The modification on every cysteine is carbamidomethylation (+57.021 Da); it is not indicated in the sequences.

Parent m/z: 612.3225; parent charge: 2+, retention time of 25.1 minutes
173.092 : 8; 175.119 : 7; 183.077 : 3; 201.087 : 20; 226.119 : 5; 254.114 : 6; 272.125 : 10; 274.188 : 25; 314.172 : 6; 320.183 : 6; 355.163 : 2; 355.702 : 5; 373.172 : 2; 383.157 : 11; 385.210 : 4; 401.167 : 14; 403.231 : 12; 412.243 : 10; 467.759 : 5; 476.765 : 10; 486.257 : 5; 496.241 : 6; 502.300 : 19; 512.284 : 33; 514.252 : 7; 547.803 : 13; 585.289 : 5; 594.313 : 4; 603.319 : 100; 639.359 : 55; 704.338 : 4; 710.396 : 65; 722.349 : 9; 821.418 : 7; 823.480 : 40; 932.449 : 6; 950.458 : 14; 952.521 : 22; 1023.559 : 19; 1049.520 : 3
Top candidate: EAAELAHVEVR
Est. probability: 0.99
Mods: none | Elemental formula: C52H86N16O18 | Theoretical neutral mass: 1222.6306 Da | Explained intensity: 98% | Cleavages seen: 10 of 10 | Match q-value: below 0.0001 | From protein: Translation initiation factor IF-2 (infB, A0A0D8FYI4) | Residues: 787-797 | Species: Ferrimicrobium acidiphilum | Order not fixed by the main ion series: none
Annotated peaks: 173.092 a2; 175.119 y1; 183.077 b2-H2O; 201.087 b2; 254.114 b3-H2O; 272.125 b3; 274.188 y2; 314.172 internal AEL; 320.183 y5^2+; 355.702 y6^2+; 373.172 a4; 383.157 b4-H2O; 385.210 internal AAEL; 401.167 b4; 403.231 y3; 412.243 y7^2+; 467.759 y8-H2O^2+; 476.765 y8^2+; 486.257 a5; 496.241 b5-H2O; 502.300 y4; 512.284 y9^2+; 514.252 b5; 547.803 y10^2+; 585.289 b6; 603.319 prec-H2O^2+; 639.359 y5; 704.338 b7-H2O; 710.396 y6; 722.349 b7; 821.418 b8; 823.480 y7; 932.449 b9-H2O; 950.458 b9; 952.521 y8; 1023.559 y9; 1049.520 b10

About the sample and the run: Organism: Ferrimicrobium acidiphilum DSM 19497. Sample details: strain: DSM 19497; material: cells. Digested with trypsin. Fragmentation by HCD; spectra measured on Orbitrap Fusion.